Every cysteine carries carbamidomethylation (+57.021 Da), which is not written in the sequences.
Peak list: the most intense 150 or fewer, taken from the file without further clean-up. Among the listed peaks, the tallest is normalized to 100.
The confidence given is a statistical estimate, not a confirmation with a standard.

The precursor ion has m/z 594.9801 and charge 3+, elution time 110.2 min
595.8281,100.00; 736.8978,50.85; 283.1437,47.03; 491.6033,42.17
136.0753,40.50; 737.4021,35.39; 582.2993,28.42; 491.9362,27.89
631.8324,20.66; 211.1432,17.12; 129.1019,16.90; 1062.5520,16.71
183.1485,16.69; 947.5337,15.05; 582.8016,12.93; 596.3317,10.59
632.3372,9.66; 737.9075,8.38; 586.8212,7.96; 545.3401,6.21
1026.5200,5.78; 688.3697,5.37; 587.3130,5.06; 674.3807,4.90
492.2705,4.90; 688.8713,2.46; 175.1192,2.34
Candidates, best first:
  FYPLVHNTHESGILR	99%
PTMs: none
Share of listed intensity explained: 69%
Backbone bonds with an ion: 8 of 14
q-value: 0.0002
Taxon: Pseudomonas putida
Residues the ladder does not order: F1-Y2, N7-H9, S11-L14
What each peak is:
mz,ion
136.0753,imm(Y)
175.1192,y(1)
183.1485,internal-PL-CO
211.1432,internal-PL
283.1437,a(2)
491.6033,y(13)^3
491.9362,y(13)^3+i
492.2705,y(13)^3+2i
545.3401,y(5)
582.2993,y(10)^2
582.8016,y(10)^2+i
631.8324,y(11)^2
632.3372,y(11)^2+i
674.3807,y(6)
688.3697,y(12)^2
688.8713,y(12)^2+i
736.8978,y(13)^2
737.4021,y(13)^2+i
737.9075,y(13)^2+2i
1026.5200,y(9)

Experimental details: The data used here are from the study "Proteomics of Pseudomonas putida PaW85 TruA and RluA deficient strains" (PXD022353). Taxonomy: Pseudomonas putida KT2440. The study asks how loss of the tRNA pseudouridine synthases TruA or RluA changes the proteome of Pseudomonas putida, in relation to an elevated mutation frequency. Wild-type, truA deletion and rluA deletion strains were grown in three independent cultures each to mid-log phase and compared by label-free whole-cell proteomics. The sample: strain: PaW85 (KT2440 isogenic); material: whole cells; genotype: wild type; medium: M9 glucose + casamino acids; time: mid-log phase. Cleaved with trypsin. Data acquired on LTQ Orbitrap XL.